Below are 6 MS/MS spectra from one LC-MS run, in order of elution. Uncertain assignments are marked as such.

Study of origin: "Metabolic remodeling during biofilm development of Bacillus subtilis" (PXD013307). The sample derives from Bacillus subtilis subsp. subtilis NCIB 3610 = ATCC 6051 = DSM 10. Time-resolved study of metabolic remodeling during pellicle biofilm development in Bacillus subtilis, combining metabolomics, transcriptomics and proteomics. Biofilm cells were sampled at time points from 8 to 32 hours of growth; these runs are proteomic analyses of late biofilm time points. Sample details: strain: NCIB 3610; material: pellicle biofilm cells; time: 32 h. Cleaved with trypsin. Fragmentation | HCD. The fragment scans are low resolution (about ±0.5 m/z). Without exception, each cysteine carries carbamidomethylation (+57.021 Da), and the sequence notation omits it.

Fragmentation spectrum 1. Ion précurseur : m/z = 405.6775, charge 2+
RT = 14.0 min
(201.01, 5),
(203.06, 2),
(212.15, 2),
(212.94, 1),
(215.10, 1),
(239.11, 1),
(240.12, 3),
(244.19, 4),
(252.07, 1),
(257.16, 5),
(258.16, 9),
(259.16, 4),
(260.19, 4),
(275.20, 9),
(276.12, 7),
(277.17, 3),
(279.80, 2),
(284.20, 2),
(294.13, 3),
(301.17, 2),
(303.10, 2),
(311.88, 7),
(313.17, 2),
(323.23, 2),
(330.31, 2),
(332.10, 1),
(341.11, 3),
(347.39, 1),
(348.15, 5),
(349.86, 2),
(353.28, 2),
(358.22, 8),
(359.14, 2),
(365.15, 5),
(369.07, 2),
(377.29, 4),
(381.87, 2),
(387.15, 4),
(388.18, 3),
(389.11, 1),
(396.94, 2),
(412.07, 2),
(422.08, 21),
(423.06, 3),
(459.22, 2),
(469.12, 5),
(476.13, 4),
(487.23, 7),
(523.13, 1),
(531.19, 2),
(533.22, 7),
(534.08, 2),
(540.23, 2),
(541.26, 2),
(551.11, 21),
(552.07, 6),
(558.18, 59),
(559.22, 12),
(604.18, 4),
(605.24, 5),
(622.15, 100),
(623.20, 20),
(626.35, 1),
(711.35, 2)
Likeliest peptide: GMAEM[Oxidation]QK (prob. 0.98)
Monoisotopic mass: 809.3412 Da
Precursor error: -0.9 ppm
Order not fixed by the main ion series: G1-M2, Q6-K7
Identified fragments: y2-NH3 = 258.16, y2 = 275.20, y3 = 422.08, y3+i = 423.06, y4-H2O = 533.22, y4 = 551.11, y4+i = 552.07, y5-H2O = 604.18, y5-NH3 = 605.24, y5 = 622.15, y5+i = 623.20

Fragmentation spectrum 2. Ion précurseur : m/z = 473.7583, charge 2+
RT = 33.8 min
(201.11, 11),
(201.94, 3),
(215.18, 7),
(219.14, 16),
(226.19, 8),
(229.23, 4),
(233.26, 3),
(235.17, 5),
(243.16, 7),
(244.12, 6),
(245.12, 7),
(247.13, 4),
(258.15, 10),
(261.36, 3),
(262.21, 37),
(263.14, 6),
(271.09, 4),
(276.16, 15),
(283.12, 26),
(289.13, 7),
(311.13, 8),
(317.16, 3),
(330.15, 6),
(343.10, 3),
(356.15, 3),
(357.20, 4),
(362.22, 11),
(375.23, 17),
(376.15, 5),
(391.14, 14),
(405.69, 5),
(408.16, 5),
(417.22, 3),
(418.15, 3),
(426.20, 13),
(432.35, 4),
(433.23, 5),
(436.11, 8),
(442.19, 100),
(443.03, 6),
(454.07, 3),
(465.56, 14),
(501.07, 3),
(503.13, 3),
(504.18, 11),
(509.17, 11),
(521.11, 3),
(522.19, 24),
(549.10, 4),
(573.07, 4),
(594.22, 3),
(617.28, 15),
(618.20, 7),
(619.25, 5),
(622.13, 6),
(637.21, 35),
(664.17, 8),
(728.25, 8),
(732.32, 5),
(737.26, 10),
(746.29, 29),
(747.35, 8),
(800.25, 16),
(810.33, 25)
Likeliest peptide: SLELIDEK (prob. 0.99)
Monoisotopic mass: 945.5019 Da
Precursor error: +0.2 ppm
Order not fixed by the main ion series: S1-L2
Identified fragments: b2 = 201.11, y2-H2O = 258.15, y2 = 276.16, b3 = 330.15, y3 = 391.14, y4 = 504.18, y5 = 617.28, y5+i = 618.20, y6-H2O = 728.25, y6 = 746.29, y6+i = 747.35, b7 = 800.25

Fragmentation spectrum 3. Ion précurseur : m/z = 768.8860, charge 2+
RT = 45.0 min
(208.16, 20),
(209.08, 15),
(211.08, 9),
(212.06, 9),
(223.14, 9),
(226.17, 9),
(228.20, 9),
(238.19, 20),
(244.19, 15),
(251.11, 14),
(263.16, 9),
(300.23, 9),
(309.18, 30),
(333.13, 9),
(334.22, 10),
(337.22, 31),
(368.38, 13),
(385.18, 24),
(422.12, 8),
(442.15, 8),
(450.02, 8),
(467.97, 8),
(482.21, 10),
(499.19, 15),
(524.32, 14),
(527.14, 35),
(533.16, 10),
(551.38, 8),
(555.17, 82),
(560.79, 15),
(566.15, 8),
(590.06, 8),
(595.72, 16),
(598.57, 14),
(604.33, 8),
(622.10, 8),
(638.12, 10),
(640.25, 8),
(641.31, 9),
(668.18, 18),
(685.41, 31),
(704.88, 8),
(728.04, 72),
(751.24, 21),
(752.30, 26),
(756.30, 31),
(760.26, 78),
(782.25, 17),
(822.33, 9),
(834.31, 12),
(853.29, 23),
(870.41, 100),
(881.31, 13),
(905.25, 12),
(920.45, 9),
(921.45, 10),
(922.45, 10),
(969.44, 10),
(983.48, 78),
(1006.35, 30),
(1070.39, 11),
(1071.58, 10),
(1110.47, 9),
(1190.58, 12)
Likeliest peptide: QPGALTAM[Oxidation]LNWYR (prob. 0.99)
Monoisotopic mass: 1535.7555 Da
Precursor error: +1.3 ppm
Order not fixed by the main ion series: G3-L5, A7-M8, W11-R13
Identified fragments: b2-H2O = 208.16, b2 = 226.17, b4-NH3 = 337.22, y3 = 524.32, y4 = 638.12, y12(2+) = 704.88, y5 = 751.24, p-H2O(2+) = 760.26, b9-H2O or y6-NH3 = 881.31, y7 = 969.44, y8 = 1070.39, y8+i = 1071.58

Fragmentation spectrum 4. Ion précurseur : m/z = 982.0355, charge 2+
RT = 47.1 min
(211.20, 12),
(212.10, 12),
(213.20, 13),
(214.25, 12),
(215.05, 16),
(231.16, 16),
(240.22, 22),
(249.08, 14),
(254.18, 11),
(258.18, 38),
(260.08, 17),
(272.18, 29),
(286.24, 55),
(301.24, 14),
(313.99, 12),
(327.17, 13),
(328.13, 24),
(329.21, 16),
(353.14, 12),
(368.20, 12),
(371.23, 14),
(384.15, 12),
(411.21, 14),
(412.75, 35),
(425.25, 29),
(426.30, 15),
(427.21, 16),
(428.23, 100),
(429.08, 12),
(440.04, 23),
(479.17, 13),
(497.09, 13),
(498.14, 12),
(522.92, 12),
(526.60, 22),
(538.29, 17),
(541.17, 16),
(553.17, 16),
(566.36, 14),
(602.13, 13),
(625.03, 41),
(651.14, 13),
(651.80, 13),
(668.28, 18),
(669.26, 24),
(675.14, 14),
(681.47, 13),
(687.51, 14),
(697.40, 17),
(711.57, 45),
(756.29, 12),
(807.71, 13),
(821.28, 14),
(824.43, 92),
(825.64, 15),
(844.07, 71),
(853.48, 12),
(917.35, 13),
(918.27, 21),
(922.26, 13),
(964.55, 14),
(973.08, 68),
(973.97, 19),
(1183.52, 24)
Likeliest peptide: EQLSGSLPVLDLPADRPR (prob. 0.99)
Monoisotopic mass: 1962.0534 Da
Precursor error: +1.5 ppm
Order not fixed by the main ion series: E1-Q2, S4-S6, P8-D11, P13-D15, P17-R18
Identified fragments: b2-H2O = 240.22, y2-H2O = 254.18, b2 = 258.18, y2 = 272.18, b3-H2O = 353.14, b3 = 371.23, y3-NH3 = 411.21, y3 = 428.23, y3+i = 429.08, b6 = 602.13, y11(2+) = 625.03, y12(2+) = 681.47, a7 = 687.51, b7-H2O = 697.40, y6 = 711.57, y7 = 824.43, y16(2+) = 853.48, p-H2O(2+) = 973.08

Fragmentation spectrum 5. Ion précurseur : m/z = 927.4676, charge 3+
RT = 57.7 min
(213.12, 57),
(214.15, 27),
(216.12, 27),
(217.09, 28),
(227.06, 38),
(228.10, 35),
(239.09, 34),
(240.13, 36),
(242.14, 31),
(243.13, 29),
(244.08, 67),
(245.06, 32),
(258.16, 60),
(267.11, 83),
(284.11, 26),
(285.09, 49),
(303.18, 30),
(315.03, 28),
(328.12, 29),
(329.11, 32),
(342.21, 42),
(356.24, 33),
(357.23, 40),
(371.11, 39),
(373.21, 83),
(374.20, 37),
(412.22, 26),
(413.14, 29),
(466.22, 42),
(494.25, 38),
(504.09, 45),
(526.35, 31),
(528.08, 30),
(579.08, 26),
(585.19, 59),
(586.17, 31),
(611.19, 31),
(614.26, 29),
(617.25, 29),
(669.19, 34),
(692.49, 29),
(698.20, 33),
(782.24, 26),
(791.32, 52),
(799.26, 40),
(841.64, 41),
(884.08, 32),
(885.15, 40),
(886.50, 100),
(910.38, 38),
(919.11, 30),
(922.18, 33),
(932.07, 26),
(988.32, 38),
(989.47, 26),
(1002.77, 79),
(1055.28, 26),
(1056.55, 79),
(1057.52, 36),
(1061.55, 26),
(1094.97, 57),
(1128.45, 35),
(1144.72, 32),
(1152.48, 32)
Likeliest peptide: HENIGFGEIGFDALQYVVHHEQLK (prob. 0.90)
Monoisotopic mass: 2779.3718 Da
Precursor error: +3.3 ppm
Order not fixed by the main ion series: H1-E2, N3-I4, G5-F6, G7-Q15, Y16-V18, H20-K24
Identified fragments: a2 = 239.09, y2-H2O = 242.14, b2 = 267.11, y5(2+) = 328.12, b4 = 494.25, b6 = 698.20, y6 = 791.32, b19-H2O(2+) = 1055.28, y9 = 1152.48

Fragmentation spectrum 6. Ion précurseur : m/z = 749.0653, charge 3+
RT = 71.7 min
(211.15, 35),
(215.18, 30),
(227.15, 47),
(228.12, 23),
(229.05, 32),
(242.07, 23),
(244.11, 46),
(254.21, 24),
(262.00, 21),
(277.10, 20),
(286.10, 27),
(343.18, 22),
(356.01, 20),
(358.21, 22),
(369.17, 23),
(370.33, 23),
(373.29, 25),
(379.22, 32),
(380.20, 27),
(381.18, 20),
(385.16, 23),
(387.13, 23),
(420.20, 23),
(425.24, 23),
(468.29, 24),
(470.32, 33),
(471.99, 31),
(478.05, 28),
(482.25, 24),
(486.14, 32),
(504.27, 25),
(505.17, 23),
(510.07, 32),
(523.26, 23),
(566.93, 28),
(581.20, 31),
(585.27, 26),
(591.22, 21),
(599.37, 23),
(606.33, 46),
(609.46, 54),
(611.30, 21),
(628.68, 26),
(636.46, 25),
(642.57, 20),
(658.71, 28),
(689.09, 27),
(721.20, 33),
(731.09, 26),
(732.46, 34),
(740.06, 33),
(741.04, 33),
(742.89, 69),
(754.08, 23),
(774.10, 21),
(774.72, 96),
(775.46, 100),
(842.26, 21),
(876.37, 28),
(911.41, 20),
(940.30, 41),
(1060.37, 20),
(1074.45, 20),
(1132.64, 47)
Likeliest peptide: VTITALVPPLAMVWM[Oxidation]DAASSR (prob. 0.45); alternatively VTITALVPPLAM[Oxidation]VWMDAASSR (prob. 0.40)
Identified fragments for the leading candidate: y2 = 262.00, a3 = 286.10, y4 = 420.20, b5-H2O = 468.29, y8(2+) = 470.32, b5 = 486.14, y10(2+) = 585.27, b6 = 599.37, y6 = 606.33, y14(2+) = 774.72, b18-H2O(2+) = 940.30